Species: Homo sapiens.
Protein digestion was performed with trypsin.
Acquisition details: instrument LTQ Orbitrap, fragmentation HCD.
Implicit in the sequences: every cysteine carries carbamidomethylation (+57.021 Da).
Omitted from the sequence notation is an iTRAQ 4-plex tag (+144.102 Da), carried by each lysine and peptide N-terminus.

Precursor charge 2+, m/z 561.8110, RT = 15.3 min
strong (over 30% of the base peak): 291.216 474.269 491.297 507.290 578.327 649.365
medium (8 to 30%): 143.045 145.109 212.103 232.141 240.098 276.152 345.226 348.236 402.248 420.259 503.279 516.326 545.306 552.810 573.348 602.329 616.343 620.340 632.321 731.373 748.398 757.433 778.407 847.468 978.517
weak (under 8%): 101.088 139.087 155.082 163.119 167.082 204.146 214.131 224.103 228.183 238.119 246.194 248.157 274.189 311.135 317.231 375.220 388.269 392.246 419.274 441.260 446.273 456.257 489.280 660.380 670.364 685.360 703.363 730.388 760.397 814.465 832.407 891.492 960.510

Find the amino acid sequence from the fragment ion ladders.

From precursor m/z 561.8110 and charge 2+, the neutral mass comes to 1121.607 Da.

The y ladder begins at 19.018 (water plus a proton) and is read from the C-terminus:
y1 291.216: +272.198 = K(+144.10)
y2 420.259: +129.043 = E
y3 507.290: +87.031 = S
y4 578.327: +71.037 = A
y5 649.365: +71.038 = A
y6 778.407: +129.042 = E
y7 891.492: +113.085 = L/I
Intact peptide (MH+) less the final y ion: 231.12 = S with the terminal +144.10

b-ion ladder, read starting at the N-terminus, from a single proton (1.007):
b1 232.141: +231.134 = S with the terminal +144.10
b2 345.226: +113.085 = L/I
b3 474.269: +129.043 = E
b4 545.306: +71.037 = A
b5 616.343: +71.037 = A
Last b -> MH+ - H2O (whole peptide): 488.26 = a gap that this step does not resolve

Peptide matched to the spectrum: SLEAASEK, computed mass 1121.617 Da. Note that the steps do not separate L from I.

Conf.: confident
Peaks accounted for: 291.216 y1; 420.259 y2; 507.290 y3; 578.327 y4; 649.365 y5; 778.407 y6; 891.492 y7; 232.141 b1; 345.226 b2; 474.269 b3; 545.306 b4; 616.343 b5; 274.189 y1-NH3; 402.248 y2-H2O; 489.280 y3-H2O; 760.397 y6-H2O; 456.257 b3-H2O; 685.360 b6-H2O; 204.146 a1; 317.231 a2; 446.273 a3; 552.810 parent-H2O++; 145.109 tag ion